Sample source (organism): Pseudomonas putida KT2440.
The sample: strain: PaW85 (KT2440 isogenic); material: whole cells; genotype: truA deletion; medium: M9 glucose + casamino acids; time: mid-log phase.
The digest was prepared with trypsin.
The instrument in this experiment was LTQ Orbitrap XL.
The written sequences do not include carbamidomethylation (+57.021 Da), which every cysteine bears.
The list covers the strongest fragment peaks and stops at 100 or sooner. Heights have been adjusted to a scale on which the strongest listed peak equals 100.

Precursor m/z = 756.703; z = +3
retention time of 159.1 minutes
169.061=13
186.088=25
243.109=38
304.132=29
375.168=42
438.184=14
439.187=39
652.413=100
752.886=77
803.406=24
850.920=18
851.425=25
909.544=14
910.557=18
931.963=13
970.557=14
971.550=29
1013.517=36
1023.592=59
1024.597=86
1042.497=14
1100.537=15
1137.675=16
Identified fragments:
y(13)++	752.886
b(3)	243.109
y(8)	1013.517
b(2)	186.088
y(14)++	803.406
y(9)	1100.537
y(16)++	931.963
b(2)-NH3	169.061
Call: GQGYAWTPGIHSPEQIQGWR
Chance of being right: 0.90
PTMs: none
Elemental formula: C103H146N30O29
Matched intensity: 32%
Bonds covered: 7 of 19
From protein: NADH-dependent flavin oxidoreductase, Oye family (PP_2486, Q88K07)
Residues: 66-85
Order taken from the database: G1-Q2, A5-W6, P8-H11, P13-R20